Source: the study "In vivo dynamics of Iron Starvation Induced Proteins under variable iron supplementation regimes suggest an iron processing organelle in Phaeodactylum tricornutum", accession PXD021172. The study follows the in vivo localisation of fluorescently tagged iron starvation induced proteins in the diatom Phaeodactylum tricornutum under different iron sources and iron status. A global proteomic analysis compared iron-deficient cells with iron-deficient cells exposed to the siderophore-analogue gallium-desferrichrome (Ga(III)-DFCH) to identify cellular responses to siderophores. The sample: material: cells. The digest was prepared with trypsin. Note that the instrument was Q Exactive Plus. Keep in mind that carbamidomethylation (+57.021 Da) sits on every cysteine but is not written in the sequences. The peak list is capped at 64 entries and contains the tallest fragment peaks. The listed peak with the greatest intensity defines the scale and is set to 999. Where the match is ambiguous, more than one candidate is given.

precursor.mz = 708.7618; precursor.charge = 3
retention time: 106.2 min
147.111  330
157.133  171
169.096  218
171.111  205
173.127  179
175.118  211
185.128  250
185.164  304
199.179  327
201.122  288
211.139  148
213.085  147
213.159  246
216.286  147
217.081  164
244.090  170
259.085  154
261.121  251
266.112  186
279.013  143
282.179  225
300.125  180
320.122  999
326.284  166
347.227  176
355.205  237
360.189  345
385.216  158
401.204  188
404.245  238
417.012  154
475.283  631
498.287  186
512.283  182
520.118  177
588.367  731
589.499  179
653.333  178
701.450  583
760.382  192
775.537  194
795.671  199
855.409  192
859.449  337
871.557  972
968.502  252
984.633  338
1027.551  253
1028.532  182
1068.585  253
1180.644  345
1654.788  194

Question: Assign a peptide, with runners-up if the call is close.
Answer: LADTPYVVPALLGILLAGTVK
Certainty: 99%
Other possibilities: nothing close

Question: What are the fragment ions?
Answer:
147.11,y1
157.13,a2
185.13,b2
282.18,int(PAL)
347.23,y3
360.19,int(PYV)
401.20,b4
404.25,y4
475.28,y5
588.37,y6
701.45,y7
760.38,b7
859.45,b8
871.56,y9
984.63,y10
1027.55,b10

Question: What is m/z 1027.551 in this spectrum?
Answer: m/z 1027.551 = b10; the first 10 residues (LADTPYVVPA), charge 1+.

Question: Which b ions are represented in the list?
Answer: b2, b4, b7, b8 and b10.